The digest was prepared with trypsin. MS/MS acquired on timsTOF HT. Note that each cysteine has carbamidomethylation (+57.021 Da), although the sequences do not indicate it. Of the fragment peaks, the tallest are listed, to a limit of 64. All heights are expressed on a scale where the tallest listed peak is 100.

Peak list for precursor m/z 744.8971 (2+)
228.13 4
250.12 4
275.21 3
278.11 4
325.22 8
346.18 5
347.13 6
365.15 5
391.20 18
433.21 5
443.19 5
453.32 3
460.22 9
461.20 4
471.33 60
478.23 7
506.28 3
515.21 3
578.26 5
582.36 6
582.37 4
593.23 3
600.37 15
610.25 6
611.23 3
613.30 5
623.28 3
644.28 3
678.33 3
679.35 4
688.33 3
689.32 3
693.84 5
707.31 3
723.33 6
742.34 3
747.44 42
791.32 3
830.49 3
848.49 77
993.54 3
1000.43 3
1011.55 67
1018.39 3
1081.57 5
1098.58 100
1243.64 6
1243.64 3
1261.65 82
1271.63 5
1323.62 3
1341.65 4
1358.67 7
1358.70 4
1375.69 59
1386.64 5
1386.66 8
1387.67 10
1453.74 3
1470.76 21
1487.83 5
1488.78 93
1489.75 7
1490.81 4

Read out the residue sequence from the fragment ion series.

The precursor ion at m/z 744.8971 carries charge 2+, so its neutral mass is 1487.780 Da.

Reading from the C-terminal end, the y series starts at water plus a proton (19.018):
y2 275.21: +256.19 = maybe K + K
y4 471.33: +196.12 = maybe P + V; order not shown
y5 600.37: +129.04 = E
y6 747.44: +147.07 = F
y7 848.49: +101.05 = T
y8 1011.55: +163.06 = Y
y9 1098.58: +87.03 = S
y10 1261.65: +163.07 = Y
y11 1375.69: +114.04 = N
Gap between the last y ion and the whole peptide (MH+): 113.10 = L/I

Reading the b ions from the N-terminus, with a proton (1.007) as the start:
b2 228.13: +227.12 = maybe A + R, or L/I + N, or Q + V; order not shown
b3 391.20: +163.07 = Y
b4 478.23: +87.03 = S
b6 742.34: +264.11 = maybe T + Y; order not shown

Combined: LNYSYTFE{196.12}{256.19}. These steps give only the mass of each gap. L stands for leucine or isoleucine, which have the same mass.

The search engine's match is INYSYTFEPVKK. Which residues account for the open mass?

Gap 196.12 -> PV (196.121)
Gap 256.19 -> KK (256.190)
Calculated mass 1487.766 Da; observed 1487.780 Da.

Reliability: 0.99
Assigned peaks:
228.13	b(2)
250.12	internal NY-CO
275.21	y(2)
278.11	internal NY
325.22	internal PVK
347.13	internal NYS-H2O
365.15	internal NYS
391.20	b(3)
453.32	y(4)-H2O
460.22	b(4)-H2O
461.20	b(4)-NH3
471.33	y(4)
478.23	b(4)
506.28	y(8)++
515.21	internal YSYT
582.36	y(5)-H2O
600.37	y(5)
623.28	b(5)-H2O
679.35	y(11)-H2O++
742.34	b(6)
747.44	y(6)
830.49	y(7)-H2O
848.49	y(7)
993.54	y(8)-H2O
1000.43	b(8)-H2O
1011.55	y(8)
1098.58	y(9)
1243.64	y(10)-H2O
1261.65	y(10)
1358.67	y(11)-NH3
1375.69	y(11)
1488.78	precursor